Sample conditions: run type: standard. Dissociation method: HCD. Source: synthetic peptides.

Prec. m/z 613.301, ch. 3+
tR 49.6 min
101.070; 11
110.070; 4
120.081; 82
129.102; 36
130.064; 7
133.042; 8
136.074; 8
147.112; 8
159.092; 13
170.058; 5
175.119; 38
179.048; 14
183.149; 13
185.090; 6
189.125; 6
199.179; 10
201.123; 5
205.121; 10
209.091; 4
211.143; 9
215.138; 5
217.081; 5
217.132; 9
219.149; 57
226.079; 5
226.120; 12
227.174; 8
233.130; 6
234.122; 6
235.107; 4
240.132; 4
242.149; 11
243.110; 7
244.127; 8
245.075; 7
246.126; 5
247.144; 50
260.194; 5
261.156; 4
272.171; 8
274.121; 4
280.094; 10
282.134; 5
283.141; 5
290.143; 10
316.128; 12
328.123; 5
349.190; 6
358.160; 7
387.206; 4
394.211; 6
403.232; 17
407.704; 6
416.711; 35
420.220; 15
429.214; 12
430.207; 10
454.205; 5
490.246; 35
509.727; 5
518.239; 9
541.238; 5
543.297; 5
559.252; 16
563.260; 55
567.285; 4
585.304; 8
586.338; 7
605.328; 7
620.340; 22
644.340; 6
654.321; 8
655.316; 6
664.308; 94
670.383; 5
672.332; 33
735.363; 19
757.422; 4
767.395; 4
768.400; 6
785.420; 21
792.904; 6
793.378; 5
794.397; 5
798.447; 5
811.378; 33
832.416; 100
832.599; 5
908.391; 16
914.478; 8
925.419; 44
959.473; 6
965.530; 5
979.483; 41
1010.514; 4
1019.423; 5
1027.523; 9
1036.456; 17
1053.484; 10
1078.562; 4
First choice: DKWELLQNFTC(cam)LDR (high)
PTMs: carbamidomethylation on C11
Intensity explained: 48%
Residues whose order the peaks leave open: D1-K2
Fragment assignments:
* 664.31 = y5
* 120.08 = immonium F
* 563.26 = y4
* 925.42 = y7
* 175.12 = y1
* 672.33 = b5
* 811.38 = y6
* 785.42 = b6
* 403.23 = y3
* 1036.46 = y8-17
* 908.39 = y7-17
* 559.25 = b4
* 159.09 = immonium W
* 316.13 = int(WE)
* 429.21 = int(WEL)
* 226.12 = b2-18
* 242.15 = int(LQ)
* 101.07 = immonium Q
* 430.21 = b3
* 290.14 = y2
* 1053.48 = y8
* 199.18 = int(LL-28)
* 518.24 = y8-18^2
* 1027.52 = b8
* 654.32 = b5-18
* 244.13 = b2
* 227.17 = int(LL)
* 133.04 = immonium C(cam)
* 243.11 = int(QN)
* 768.40 = b6-17
* 655.32 = b5-17
* 644.34 = a5
* 282.13 = y4^2
* 246.13 = int(C(cam)L-28)
* 541.24 = b4-18
* 454.21 = y7-18^2
* 274.12 = int(C(cam)L)
* 757.42 = a6